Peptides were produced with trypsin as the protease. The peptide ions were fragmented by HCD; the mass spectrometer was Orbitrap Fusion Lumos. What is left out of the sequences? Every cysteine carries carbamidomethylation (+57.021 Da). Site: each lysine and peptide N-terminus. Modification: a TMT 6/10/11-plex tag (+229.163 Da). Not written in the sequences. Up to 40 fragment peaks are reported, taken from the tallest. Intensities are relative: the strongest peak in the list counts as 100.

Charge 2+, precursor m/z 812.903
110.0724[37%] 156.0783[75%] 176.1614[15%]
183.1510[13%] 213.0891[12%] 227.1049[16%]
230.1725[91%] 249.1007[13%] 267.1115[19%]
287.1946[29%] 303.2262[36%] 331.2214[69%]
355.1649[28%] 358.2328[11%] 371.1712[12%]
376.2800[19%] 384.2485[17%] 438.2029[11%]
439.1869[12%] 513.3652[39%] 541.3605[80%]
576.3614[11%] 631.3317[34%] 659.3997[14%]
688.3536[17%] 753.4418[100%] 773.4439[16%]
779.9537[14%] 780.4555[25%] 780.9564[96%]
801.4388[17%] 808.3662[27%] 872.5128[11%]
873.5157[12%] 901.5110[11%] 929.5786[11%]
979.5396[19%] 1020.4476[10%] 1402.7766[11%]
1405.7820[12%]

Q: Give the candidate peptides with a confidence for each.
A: TPIPDPEQM[Oxidation]SQH (prob. 99%)

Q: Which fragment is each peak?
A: y_1 156.0783; y_3 371.1712; b_1 331.2214; b_3 541.3605; b_5 753.4418; b_7 979.5396; y_2-NH3 267.1115; y_7-CH4SO 808.3662; y_9-CH4SO 1020.4476; a_1 303.2262; a_3 513.3652; internal PD 213.0891; internal PE 227.1049; internal PEQ 355.1649; internal PDPE 439.1869; Imm-H 110.0724; intact tag 230.1725

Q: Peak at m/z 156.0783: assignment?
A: m/z 156.0783 is y_1: the last residue (H), charge 1+.

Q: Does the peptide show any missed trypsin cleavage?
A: Count: 0.